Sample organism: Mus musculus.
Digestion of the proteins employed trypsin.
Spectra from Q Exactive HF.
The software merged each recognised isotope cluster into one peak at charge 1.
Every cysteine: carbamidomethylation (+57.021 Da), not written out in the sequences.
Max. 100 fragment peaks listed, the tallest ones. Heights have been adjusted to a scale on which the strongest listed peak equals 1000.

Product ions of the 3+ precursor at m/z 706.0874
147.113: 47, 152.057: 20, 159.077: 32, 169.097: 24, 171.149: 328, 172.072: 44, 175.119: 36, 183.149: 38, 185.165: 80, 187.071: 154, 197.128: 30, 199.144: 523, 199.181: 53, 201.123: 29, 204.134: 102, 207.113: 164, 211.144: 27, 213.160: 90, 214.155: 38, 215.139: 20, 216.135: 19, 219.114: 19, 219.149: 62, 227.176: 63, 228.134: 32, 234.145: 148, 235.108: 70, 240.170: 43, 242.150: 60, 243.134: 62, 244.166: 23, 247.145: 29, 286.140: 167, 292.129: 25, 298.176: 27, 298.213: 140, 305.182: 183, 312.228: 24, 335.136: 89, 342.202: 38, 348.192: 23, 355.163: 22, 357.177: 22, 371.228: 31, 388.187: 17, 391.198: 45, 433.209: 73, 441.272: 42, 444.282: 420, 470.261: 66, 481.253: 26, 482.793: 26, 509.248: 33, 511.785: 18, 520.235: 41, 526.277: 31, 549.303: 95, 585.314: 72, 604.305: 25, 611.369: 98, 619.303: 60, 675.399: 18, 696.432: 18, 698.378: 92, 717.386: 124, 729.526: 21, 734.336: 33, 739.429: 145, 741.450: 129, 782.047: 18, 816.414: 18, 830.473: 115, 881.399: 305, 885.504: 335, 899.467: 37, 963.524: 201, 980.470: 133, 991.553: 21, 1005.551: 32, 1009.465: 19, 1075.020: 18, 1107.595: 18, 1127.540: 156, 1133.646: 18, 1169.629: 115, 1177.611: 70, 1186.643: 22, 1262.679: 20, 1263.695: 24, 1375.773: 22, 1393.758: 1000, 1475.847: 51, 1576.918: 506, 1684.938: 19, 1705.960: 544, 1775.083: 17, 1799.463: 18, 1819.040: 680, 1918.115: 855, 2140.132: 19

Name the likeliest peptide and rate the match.
#1 VVVLEVQQRPQVPSIPISK	99%

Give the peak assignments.
147.113 -> y1, 171.149 -> a2, 183.149 -> internal IP-CO, 185.165 -> internal VL-CO, 197.128 -> internal VP, 199.144 -> b2, 201.123 -> internal SI, 211.144 -> internal IP, 213.160 -> internal VL, 215.139 -> internal LE-CO, 216.135 -> y2-H2O, 228.134 -> internal VQ, 234.145 -> y2, 243.134 -> internal LE, 298.176 -> internal PSI, 298.213 -> b3, 312.228 -> internal VVL, 342.202 -> internal VLE, 357.177 -> internal EVQ, 371.228 -> y7++, 441.272 -> internal VVLE, 444.282 -> y4, 470.261 -> internal LEVQ, 611.369 -> y11++, 675.399 -> y12++, 739.429 -> y13++, 741.450 -> y7, 1576.918 -> y14, 1705.960 -> y15, 1819.040 -> y16, 1918.115 -> y17

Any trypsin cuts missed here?
No missed cleavages.

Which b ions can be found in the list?
b2 and b3.

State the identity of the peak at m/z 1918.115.
Ion: y17. m/z: 1918.115. Corresponds to the last 17 residues (VLEVQQRPQVPSIPISK), charge 1+.